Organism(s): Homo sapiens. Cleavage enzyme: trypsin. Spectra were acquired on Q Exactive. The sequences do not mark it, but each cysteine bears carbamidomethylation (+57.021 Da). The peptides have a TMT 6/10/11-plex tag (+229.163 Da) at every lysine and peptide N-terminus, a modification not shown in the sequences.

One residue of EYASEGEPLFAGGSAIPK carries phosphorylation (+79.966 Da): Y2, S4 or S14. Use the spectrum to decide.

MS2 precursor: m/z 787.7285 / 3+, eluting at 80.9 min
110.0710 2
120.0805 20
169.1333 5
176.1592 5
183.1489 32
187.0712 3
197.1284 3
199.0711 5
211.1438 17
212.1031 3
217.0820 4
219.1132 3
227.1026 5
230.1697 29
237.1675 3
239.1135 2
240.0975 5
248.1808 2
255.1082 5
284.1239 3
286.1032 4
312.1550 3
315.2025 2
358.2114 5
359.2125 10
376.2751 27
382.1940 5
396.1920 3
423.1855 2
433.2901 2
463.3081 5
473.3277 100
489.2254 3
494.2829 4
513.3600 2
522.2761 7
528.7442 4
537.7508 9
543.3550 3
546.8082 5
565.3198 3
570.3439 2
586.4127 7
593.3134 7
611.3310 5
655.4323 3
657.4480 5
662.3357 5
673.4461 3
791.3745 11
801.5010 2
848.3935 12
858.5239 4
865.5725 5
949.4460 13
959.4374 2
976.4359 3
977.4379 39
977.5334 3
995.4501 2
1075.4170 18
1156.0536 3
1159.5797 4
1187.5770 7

S4, not Y2, is consistent with b(2) at 522.2761 and b(3) at 593.3134. Fits S4, not S14: y(6) at 801.5010, y(7) at 858.5239 and b(7) at 1075.4170. Site assignment: S4 (EYAS(ph)EGEPLFAGGSAIPK).

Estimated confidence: 99%
Ions assigned:
y(2): 473.3277
b(7)-H3PO4: 977.4379
int PL-CO: 183.1489
whole tag: 230.1697
y(1): 376.2751
imm(F): 120.0805
b(7): 1075.4170
int PL: 211.1438
b(6)-H3PO4: 848.3935
b(5)-H3PO4: 791.3745
b(1): 359.2125
b(2): 522.2761
y(3): 586.4127
b(3): 593.3134
b(9)-H3PO4: 1187.5770
int EP: 227.1026
y(4): 657.4480
int PLF: 358.2114
b(4)-H3PO4: 662.3357
a(2): 494.2829
y(7): 858.5239
y(2) 2+: 237.1675
int GEP: 284.1239
int EG: 187.0712
a(3): 565.3198
int FA: 219.1132
y(6): 801.5010